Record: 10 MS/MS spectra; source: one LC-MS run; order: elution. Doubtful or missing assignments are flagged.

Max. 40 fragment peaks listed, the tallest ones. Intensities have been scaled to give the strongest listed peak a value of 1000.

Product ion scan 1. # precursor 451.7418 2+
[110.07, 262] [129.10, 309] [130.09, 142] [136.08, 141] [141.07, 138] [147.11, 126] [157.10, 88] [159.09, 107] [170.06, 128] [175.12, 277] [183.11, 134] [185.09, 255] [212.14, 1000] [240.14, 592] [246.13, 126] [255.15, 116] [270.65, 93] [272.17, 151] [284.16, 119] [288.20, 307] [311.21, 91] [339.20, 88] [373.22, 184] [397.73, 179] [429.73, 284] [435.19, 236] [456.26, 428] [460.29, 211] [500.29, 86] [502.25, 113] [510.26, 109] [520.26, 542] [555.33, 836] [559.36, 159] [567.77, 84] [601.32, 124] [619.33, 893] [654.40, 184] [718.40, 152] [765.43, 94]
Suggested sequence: TT(-h2o)VVM(ox)TPR
ID confidence: toss-up, 45%
Other possibilities: T(-h2o)TVVM(ox)TPR [toss-up, 45%]
Annotation (best match): 157.10 [a2+], 175.12 [y1+], 185.09 [b2+], 255.15 [y2-NH3+], 272.17 [y2+], 284.16 [b3+], 373.22 [y3+], 456.26 [y4-CH4SO+], 502.25 [y4-H2O+], 520.26 [y4+], 555.33 [y5-CH4SO+], 601.32 [y5-H2O+], 619.33 [y5+], 654.40 [y6-CH4SO+], 718.40 [y6+]

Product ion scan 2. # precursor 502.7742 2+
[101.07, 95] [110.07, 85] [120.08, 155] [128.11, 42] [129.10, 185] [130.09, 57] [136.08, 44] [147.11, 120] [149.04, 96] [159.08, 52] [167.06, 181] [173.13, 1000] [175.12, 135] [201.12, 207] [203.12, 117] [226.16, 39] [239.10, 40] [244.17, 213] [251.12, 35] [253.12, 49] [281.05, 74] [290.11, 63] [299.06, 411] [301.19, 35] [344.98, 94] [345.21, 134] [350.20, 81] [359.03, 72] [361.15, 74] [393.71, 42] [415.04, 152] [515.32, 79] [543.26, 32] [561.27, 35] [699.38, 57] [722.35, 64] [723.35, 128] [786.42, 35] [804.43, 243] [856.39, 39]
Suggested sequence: TVSW(ox)AVTPK
ID confidence: likely, 75%
Other possibilities: another sequence or form [long shot, 25%]
Annotation: 129.10 [y1-H2O+], 130.09 [y1-NH3+], 147.11 [y1+], 173.13 [a2+], 201.12 [b2+], 226.16 [y2-H2O+], 244.17 [y2+], 290.11 [internal SW(ox)], 345.21 [y3+], 350.20 [y6-H2O++], 361.15 [internal SW(ox)A], 393.71 [y7-H2O++], 515.32 [y5+], 543.26 [b5-H2O+], 561.27 [b5+], 699.38 [y6-H2O+], 786.42 [y7-H2O+], 804.43 [y7+]

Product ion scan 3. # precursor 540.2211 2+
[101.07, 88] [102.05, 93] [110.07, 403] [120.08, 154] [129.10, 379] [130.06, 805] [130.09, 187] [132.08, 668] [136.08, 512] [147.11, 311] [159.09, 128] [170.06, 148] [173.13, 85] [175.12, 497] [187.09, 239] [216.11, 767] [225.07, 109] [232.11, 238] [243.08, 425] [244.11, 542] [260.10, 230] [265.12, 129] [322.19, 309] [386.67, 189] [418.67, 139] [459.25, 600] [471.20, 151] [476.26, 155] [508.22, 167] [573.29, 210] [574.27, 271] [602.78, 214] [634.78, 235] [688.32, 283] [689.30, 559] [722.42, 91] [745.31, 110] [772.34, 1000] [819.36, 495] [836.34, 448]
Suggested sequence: GWM(ox)DN(deam)HFR
ID confidence: near certain, 98%
Other possibilities: none close
Intensity explained: 48%
Annotation: 110.07 [Imm-H], 120.08 [Imm-F], 159.09 [Imm-W], 175.12 [y1+], 216.11 [a2+], 244.11 [b2+], 322.19 [y2+], 386.67 [y6-CH4SO++], 418.67 [y6++], 459.25 [y3+], 508.22 [precursor-CH4SO++], 574.27 [y4+], 689.30 [y5+], 772.34 [y6-CH4SO+], 836.34 [y6+]

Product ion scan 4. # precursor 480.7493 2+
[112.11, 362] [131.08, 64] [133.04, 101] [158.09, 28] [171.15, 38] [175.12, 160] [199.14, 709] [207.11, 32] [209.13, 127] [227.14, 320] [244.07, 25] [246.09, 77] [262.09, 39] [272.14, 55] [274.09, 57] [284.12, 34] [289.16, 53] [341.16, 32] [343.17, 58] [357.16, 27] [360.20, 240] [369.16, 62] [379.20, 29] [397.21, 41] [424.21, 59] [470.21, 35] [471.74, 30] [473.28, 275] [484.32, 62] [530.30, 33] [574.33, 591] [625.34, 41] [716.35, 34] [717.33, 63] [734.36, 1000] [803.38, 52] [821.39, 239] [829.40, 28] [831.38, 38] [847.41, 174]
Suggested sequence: (+26)-ISC(cam)TIANR
ID confidence: toss-up, 60%
Other possibilities: another sequence or form [toss-up, 40%]
Annotation: 112.11 [a1+], 133.04 [Imm-C(cam)], 158.09 [y1-NH3+], 175.12 [y1+], 199.14 [a2+], 209.13 [b2-H2O+], 227.14 [b2+], 244.07 [internal C(cam)T-H2O], 262.09 [internal C(cam)T], 272.14 [y2-NH3+], 289.16 [y2+], 343.17 [y3-NH3+], 360.20 [y3+], 369.16 [b3-H2O+], 470.21 [b4-H2O+], 471.74 [precursor-H2O++], 473.28 [y4+], 574.33 [y5+], 716.35 [y6-H2O+], 717.33 [y6-NH3+], 734.36 [y6+], 803.38 [y7-H2O+], 821.39 [y7+]

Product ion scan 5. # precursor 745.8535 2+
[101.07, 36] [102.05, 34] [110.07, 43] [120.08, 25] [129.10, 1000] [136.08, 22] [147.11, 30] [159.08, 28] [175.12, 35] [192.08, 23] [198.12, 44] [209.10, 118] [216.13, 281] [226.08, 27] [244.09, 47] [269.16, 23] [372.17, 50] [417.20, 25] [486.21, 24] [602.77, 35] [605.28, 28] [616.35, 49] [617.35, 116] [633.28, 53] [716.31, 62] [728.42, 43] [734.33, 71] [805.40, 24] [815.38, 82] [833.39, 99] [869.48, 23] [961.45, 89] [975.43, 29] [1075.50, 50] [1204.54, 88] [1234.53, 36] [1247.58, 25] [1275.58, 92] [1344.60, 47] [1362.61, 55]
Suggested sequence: AHYGGFTVQNEAS(-h2o)K
ID confidence: very likely, 90%
Other possibilities: none close
Intensity explained: 86%
Annotation: 101.07 [Imm-Q], 102.05 [Imm-E], 110.07 [Imm-H], 120.08 [Imm-F], 129.10 [y1-H2O+], 136.08 [Imm-Y], 147.11 [y1+], 198.12 [y2-H2O+], 209.10 [b2+], 216.13 [y2+], 226.08 [internal NE-H2O], 244.09 [internal NE], 269.16 [y3-H2O+], 372.17 [b3+], 417.20 [b8++], 486.21 [b5+], 602.77 [b11++], 605.28 [a6+], 633.28 [b6+], 716.31 [b7-H2O+], 734.33 [b7+], 805.40 [a8+], 815.38 [b8-H2O+], 833.39 [b8+], 961.45 [b9+], 1075.50 [b10+], 1204.54 [b11+], 1247.58 [a12+], 1275.58 [b12+], 1344.60 [b13+]

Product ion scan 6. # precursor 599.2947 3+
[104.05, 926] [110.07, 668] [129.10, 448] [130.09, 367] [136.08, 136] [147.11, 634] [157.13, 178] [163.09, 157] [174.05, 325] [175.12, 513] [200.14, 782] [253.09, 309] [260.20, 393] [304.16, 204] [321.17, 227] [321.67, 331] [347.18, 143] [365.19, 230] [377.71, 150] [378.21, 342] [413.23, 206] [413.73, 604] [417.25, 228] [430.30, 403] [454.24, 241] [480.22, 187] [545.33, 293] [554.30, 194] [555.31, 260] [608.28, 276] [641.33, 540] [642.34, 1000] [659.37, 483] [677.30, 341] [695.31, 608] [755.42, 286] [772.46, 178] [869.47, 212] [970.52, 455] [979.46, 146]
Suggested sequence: no reliable match

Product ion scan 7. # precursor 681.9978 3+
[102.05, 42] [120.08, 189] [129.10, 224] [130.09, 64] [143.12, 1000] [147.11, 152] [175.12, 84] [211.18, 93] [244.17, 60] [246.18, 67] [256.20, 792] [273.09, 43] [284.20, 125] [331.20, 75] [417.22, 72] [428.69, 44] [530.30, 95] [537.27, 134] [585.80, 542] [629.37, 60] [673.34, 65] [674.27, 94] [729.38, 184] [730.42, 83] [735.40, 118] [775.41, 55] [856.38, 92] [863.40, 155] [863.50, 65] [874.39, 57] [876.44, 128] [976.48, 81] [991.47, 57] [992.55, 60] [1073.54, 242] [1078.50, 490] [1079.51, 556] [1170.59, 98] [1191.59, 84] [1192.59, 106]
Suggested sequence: (fo)-SGGSKDNLSPPLGQC(cam)LTER
ID confidence: long shot, 15%
Other possibilities: SGGS(fo)KDNLSPPLGQC(cam)LTER [long shot, 10%]; S(fo)GGSKDNLSPPLGQC(cam)LTER [long shot, 5%]; another sequence or form [likely, 70%]
Annotation (best match): 102.05 [Imm-E], 175.12 [y1+], 428.69 [b9-H2O++], 537.27 [y9++], 585.80 [y10++], 674.27 [b7+], 856.38 [b9-H2O+], 863.40 [y7+], 874.39 [b9+], 976.48 [y8+], 1073.54 [y9+], 1170.59 [y10+]

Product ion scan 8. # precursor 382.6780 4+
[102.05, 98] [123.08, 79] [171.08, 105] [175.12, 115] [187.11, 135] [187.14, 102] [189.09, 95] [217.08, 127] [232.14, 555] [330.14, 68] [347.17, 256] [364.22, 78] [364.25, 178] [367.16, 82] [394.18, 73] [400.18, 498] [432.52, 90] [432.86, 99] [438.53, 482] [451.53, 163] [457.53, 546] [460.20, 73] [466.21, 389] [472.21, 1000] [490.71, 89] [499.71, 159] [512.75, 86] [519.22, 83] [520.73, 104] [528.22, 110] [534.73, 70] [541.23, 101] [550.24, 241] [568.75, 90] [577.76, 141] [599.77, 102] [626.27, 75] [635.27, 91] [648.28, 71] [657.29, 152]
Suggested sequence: ITDVTSGLLGGEDGR and a calcium ion in place of two protons (+37.947 Da), position not fixed by the fragments
ID confidence: very likely, 90%
Other possibilities: none close
Annotation: 175.12 [y1+], 187.14 [a2+], 232.14 [y2+], 330.14 [y3-NH3+], 347.17 [y3+], 490.71 [y10-H2O++], 499.71 [y10++], 541.23 [y11-H2O++], 550.24 [y11++], 599.77 [y12++], 648.28 [y13-H2O++], 657.29 [y13++]

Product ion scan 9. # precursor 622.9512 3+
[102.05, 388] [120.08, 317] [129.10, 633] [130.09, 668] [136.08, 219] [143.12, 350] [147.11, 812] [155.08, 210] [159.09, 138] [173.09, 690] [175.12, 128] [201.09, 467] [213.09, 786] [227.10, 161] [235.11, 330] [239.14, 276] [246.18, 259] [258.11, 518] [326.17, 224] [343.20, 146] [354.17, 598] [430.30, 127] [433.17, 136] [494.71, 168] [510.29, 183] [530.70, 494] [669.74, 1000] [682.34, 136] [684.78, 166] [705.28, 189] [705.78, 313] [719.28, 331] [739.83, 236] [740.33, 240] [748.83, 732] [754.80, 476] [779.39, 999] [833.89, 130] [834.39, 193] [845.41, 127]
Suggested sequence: no peptide assigned

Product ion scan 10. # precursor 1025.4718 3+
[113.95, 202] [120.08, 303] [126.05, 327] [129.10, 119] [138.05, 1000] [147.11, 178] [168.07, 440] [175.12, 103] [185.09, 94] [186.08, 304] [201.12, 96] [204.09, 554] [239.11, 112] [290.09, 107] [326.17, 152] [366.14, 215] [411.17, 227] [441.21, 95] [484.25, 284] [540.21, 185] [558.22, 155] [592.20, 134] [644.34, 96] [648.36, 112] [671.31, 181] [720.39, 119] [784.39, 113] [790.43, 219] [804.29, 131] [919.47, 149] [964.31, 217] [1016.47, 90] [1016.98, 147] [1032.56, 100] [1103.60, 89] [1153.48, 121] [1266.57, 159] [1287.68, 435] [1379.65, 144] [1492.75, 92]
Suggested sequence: THTTC(triox)PDC(cam)PSPIDLSNPSALEAATESLAK
ID confidence: toss-up, 40%
Other possibilities: another sequence or form [toss-up, 60%]
Annotation: 129.10 [y1-H2O+], 147.11 [y1+], 201.12 [y2-NH3+], 239.11 [b2+], 326.17 [internal PID], 441.21 [b4+], 592.20 [b5+], 644.34 [y13++], 648.36 [y6+], 790.43 [y8+], 804.29 [b7+], 919.47 [y9+], 964.31 [b8+], 1032.56 [y10+], 1103.60 [y11+], 1287.68 [y13+]

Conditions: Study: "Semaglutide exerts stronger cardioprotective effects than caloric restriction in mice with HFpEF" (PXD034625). Origin (species): Mus musculus. Conditions of this sample: material: blood plasma. The proteins were cleaved with trypsin. Acquired with HCD fragmentation.